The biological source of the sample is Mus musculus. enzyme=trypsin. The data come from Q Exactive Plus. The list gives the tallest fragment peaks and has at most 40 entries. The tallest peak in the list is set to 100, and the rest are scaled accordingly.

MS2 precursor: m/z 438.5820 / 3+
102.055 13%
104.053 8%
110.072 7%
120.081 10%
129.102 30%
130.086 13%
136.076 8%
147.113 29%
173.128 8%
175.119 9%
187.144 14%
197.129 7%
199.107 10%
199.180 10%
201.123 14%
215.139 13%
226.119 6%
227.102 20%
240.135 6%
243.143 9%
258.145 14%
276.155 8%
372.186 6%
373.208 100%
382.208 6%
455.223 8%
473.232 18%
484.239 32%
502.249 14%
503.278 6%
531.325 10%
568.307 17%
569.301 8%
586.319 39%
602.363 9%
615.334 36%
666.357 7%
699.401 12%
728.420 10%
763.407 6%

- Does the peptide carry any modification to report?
  No, none to report.

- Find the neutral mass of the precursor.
  1312.724 Da, which is the difference m/z − 1.00728 multiplied by 3.

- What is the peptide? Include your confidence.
  1) NKETLIIEPEK | 99%

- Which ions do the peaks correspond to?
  {"147.113": "y1+", "276.155": "y2+", "373.208": "y3+", "502.249": "y4+", "615.334": "y5+", "728.420": "y6+", "243.143": "b2+", "372.186": "b3+", "473.232": "b4+", "586.319": "b5+", "699.401": "b6+", "129.102": "y1-H2O+", "130.086": "y1-NH3+", "258.145": "y2-H2O+", "484.239": "y4-H2O+", "226.119": "b2-NH3+", "455.223": "b4-H2O+", "568.307": "b5-H2O+", "187.144": "TL-CO internal", "197.129": "TL-H2O internal", "199.107": "EP-CO internal", "215.139": "TL internal", "227.102": "EP internal", "102.055": "imm(E)"}

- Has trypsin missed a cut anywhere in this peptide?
  missed=1; after K2.

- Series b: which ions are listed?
  b2, b3, b4, b5 and b6.

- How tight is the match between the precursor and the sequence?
  The theoretical m/z is 438.5819, which gives an error of +0.3 ppm.

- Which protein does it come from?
  Protein phosphatase 1 regulatory subunit 12A (Ppp1r12a, Q9DBR7), residues 319 to 329.